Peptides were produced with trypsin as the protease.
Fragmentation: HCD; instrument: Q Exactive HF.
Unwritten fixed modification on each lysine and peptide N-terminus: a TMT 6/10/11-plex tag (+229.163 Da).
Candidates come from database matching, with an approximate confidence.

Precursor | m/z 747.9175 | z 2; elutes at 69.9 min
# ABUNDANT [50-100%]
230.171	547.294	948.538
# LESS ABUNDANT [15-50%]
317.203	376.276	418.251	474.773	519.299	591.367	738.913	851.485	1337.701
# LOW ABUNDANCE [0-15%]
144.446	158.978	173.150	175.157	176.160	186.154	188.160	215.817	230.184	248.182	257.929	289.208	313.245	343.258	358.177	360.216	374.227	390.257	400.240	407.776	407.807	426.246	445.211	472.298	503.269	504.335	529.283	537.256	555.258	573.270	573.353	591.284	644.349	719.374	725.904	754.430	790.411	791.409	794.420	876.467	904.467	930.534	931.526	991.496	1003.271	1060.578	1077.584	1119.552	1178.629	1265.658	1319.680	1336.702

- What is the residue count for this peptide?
  Number of residues: 9.

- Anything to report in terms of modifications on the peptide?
  Negative.

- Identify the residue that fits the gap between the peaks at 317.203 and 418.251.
  Gap 101.048: threonine (T), residue mass 101.048.

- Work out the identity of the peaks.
  y1 +K 376.28; y2 +Q 504.34; y3 +S 591.37; y4 +Y 754.43; y5 +P 851.49; y5++ 426.25; y6 +P 948.54; y6++ 474.77; y7 +E 1077.58; y8 +T 1178.63; b1 +S 317.20; b2 +T 418.25; b3 +E 547.29; b4 +P 644.35; b6 +PY 904.47; b7 +S 991.50; b8 +Q 1119.55; y3-H2O 573.35; y6-H2O 930.53; b2-H2O 400.24; b3-H2O 529.28; a1 289.21; a2 390.26; a3 519.30; a6 876.47; prec-H2O++ 738.91; internal PPY 358.18; internal PPYS 445.21; internal PPYSQ 573.27; cleaved tag 230.17

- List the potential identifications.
  STEPPYSQK [99%]

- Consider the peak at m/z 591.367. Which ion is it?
  You are looking at y3 at m/z 591.367, which corresponds to the last 3 residues (SQK), charge 1+.

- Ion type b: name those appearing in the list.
  b1, b2, b3, b4, b6, b7 and b8.

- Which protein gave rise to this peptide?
  Elongation factor 1-alpha 1 (EEF1A1, P68104), residues 157 to 165 (not unique: other genes encoding it, 1).